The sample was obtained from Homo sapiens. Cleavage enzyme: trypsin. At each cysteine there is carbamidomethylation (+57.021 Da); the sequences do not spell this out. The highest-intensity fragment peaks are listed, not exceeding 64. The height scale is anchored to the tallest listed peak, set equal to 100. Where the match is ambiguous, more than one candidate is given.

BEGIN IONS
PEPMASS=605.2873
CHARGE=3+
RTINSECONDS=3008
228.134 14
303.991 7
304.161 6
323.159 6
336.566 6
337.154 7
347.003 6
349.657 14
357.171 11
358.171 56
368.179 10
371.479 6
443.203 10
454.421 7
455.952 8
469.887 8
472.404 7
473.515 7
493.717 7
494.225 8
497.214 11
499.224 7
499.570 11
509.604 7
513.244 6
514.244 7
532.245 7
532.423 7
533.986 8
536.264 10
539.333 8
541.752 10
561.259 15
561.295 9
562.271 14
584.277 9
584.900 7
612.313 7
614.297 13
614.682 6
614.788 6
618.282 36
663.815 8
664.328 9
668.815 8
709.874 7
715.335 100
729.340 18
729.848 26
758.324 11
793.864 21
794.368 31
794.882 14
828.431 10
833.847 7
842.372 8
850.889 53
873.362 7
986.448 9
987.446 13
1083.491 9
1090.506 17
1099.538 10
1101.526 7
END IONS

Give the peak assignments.
* 228.134 = b2
* 304.161 = y2
* 349.657 = y6-NH3^2+
* 357.171 = b3
* 358.171 = y6^2+
* 493.717 = b8^2+
* 497.214 = EMVH internal
* 513.244 = HFDL internal
* 541.752 = b9-NH3^2+
* 561.259 = y4
* 614.297 = y10^2+
* 618.282 = y5
* 663.815 = y11^2+
* 715.335 = y6
* 729.340 = y12^2+
* 729.848 = y12^2+ isotope
* 793.864 = y13^2+
* 794.368 = y13^2+ isotope
* 828.431 = y7
* 842.372 = y14-NH3^2+
* 850.889 = y14^2+
* 986.448 = b8
* 1090.506 = y9
* 1099.538 = b9

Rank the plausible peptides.
INEMVHFDLPGQEER
Match probability: 99%
Other contenders: none in contention

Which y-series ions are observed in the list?
y2, y4, y5, y6, y7, y9, y10, y11, y12, y13 and y14.

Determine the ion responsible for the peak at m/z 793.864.
The ion y13^2+ accounts for m/z 793.864: the last 13 residues (EMVHFDLPGQEER), charge 2+.